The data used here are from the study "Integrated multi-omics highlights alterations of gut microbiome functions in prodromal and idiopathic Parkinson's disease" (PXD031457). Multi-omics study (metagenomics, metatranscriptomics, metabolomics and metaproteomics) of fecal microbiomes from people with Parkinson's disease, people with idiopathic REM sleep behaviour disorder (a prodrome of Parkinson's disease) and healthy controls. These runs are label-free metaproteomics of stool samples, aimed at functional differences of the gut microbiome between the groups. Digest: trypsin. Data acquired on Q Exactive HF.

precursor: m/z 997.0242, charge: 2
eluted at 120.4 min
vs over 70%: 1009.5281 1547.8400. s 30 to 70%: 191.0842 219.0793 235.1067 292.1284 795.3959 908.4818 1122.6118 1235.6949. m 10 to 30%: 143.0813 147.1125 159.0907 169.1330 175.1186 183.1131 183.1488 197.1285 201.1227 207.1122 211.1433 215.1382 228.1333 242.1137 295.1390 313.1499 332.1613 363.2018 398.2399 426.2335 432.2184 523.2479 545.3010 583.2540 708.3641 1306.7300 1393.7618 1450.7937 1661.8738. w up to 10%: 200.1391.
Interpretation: SMLNPGSALLTLSYLGAER
ID confidence: near certain, 99%
Mods: none | Bond coverage: 15 of 18 | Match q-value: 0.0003 | Stretches of unproven order: S1-M2, G16-E18
Fragment assignments: y1 at 175.1186, y4 at 432.2184, y5 at 545.3010, y6 at 708.3641, y7 at 795.3959, y8 at 908.4818, y9 at 1009.5281, y10 at 1122.6118, y11 at 1235.6949, y12 at 1306.7300, y13 at 1393.7618, y14 at 1450.7937, y15 at 1547.8400, y16 at 1661.8738, b2 at 219.0793, b3 at 332.1613, b6-NH3 at 583.2540, a2 at 191.0842, internal LS-H2O at 183.1131, internal LT-H2O at 197.1285, internal LN-CO at 200.1391, internal LS at 201.1227, internal LT at 215.1382, internal LN at 228.1333, internal PGS at 242.1137, internal PGSA at 313.1499, internal PGSAL at 426.2335